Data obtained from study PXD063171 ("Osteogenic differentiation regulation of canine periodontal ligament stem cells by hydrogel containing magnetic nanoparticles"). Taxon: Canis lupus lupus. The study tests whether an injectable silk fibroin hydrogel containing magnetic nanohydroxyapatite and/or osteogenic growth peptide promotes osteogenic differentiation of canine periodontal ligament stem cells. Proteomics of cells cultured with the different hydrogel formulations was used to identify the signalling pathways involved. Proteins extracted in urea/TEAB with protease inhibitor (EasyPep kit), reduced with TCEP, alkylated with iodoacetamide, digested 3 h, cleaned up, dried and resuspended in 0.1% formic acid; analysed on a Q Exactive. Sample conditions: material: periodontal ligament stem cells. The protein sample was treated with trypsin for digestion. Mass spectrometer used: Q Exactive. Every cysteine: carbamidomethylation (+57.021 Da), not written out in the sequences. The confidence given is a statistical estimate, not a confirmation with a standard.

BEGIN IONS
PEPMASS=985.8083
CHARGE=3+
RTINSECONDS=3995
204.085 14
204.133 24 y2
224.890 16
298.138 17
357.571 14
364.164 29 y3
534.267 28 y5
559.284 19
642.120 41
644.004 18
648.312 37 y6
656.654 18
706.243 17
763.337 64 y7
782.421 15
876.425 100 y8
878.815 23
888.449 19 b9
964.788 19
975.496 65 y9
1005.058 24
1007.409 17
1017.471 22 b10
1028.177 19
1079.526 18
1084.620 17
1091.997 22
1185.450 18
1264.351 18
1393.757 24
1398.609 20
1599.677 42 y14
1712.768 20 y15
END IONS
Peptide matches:
* VADSSPFALELLLSDDCFVLDNGLCGK, highly likely
Mods: only the fixed ones | Intensity explained: 51% | Cleavages seen: 11 of 26 | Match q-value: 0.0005 | Precursor neutral mass: 2954.403 Da